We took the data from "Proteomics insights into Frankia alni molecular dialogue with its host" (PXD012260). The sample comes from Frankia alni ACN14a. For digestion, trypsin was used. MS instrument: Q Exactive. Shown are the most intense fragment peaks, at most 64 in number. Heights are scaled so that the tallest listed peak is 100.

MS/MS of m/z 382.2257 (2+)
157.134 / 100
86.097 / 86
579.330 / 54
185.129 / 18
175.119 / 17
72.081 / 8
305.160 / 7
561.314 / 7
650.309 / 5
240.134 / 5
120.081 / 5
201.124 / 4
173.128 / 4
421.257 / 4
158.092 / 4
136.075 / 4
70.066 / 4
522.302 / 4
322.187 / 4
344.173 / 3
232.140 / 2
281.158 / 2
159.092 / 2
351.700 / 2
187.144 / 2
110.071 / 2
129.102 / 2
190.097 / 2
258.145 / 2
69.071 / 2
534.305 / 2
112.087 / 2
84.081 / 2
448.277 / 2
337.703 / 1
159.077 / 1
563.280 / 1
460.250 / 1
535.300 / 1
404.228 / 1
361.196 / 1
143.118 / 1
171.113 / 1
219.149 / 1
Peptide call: AIGTVFR, 99%
Monoisotopic mass: 762.4388 Da; Mass error: -2.6 ppm; Matched intensity: 89%; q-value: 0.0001; Protein match: Band 7 domain-containing protein (FRAAL2120, Q0RNW7); Protein positions: 230-236
Assigned peaks: 72.081 (immonium V), 86.097 (immonium L/I), 112.087 (immonium R-NH3), 120.081 (immonium F), 143.118 (internal-IG-CO), 157.134 (a(2)+), 158.092 (y(1)-NH3+), 159.077 (internal-GT), 171.113 (internal-IG), 173.128 (internal-TV-CO), 175.119 (y(1)+), 185.129 (b(2)+), 201.124 (internal-TV), 240.134 (internal-GTV-H2O), 258.145 (internal-GTV), 281.158 (y(5)-H2O++), 305.160 (y(2)-NH3+), 322.187 (y(2)+), 337.703 (y(6)-H2O++), 404.228 (y(3)-NH3+), 421.257 (y(3)+), 522.302 (y(4)+), 561.314 (y(5)-H2O+), 579.330 (y(5)+)